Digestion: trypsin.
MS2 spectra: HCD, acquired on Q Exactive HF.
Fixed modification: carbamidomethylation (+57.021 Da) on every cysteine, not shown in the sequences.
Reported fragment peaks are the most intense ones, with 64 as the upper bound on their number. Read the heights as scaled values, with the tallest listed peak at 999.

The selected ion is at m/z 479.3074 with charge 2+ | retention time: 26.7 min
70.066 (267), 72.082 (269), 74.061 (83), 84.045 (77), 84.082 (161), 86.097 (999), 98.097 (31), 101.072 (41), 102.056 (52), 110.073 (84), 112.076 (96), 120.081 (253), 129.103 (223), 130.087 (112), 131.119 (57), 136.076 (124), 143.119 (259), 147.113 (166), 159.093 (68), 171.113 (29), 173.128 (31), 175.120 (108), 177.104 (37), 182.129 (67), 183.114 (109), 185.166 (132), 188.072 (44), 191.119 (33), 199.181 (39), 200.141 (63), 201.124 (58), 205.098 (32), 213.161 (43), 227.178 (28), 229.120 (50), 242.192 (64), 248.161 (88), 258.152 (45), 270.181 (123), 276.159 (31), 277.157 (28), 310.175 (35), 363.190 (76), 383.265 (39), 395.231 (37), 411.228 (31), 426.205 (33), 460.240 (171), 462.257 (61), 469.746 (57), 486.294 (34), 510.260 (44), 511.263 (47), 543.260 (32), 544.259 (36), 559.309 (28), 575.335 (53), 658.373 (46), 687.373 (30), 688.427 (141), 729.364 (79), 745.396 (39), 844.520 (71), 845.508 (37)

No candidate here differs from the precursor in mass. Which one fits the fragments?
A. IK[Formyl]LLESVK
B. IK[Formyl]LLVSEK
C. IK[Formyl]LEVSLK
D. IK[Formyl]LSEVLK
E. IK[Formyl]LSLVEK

B fits best. Matches (b and y ions) = 7 for A, 9 for B, 6 for C, 6 for D and 7 for E.

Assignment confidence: probable
Annotated peaks: {"y1+": 147.11, "y2+": 276.16, "y3+": 363.19, "y4+": 462.26, "y5+": 575.34, "y6+": 688.43, "y7+": 844.52, "b2+": 270.18, "b3+": 383.27, "y1-H2O+": 129.10, "y1-NH3+": 130.09, "imm V": 72.08, "imm E-H2O": 84.05, "imm K-NH3": 84.08, "imm L/I": 86.10, "imm E": 102.06}